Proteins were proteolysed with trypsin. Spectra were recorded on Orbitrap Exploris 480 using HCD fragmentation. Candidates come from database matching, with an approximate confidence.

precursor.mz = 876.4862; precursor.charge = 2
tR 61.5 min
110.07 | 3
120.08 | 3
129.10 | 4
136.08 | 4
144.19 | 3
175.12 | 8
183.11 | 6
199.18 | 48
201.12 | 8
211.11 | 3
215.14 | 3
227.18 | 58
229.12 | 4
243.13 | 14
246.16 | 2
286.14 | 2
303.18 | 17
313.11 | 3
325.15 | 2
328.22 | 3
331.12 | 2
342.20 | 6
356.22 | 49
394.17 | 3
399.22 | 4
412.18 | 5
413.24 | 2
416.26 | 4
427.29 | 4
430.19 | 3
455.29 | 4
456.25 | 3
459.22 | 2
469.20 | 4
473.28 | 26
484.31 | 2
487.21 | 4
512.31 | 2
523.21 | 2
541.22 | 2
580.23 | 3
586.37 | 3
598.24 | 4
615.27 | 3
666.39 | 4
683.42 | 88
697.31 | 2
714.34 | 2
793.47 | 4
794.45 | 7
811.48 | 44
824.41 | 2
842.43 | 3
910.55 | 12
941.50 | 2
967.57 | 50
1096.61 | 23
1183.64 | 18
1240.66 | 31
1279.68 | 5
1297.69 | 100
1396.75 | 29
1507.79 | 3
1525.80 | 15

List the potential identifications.
ILEVGGSEGVQPIGLGAR (firm, 99%)

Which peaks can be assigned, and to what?
175.12 [y1], 246.16 [y2], 303.18 [y3], 416.26 [y4], 473.28 [y5], 586.37 [y6], 683.42 [y7], 811.48 [y8], 910.55 [y9], 967.57 [y10], 1096.61 [y11], 1183.64 [y12], 1240.66 [y13], 1297.69 [y14], 1396.75 [y15], 1525.80 [y16], 227.18 [b2], 356.22 [b3], 455.29 [b4], 512.31 [b5], 842.43 [b9], 941.50 [b10], 666.39 [y7-NH3], 794.45 [y8-NH3], 1507.79 [y16-H2O], 824.41 [b9-H2O], 199.18 [a2], 328.22 [a3], 427.29 [a4], 484.31 [a5], 201.12 [int EV-CO], 211.11 [int EV-H2O], 215.14 [int LE-CO], 229.12 [int EV], 243.13 [int LE], 286.14 [int EVG], 331.12 [int GGSE], 342.20 [int LEV], 399.22 [int LEVG]

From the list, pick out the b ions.
b2, b3, b4, b5, b9 and b10.

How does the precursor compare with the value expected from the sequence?
The mass error is +0.1 ppm, as the calculated m/z is 876.4862.

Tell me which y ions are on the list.
y1, y2, y3, y4, y5, y6, y7, y8, y9, y10, y11, y12, y13, y14, y15 and y16.

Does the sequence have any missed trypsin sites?
Count: 0.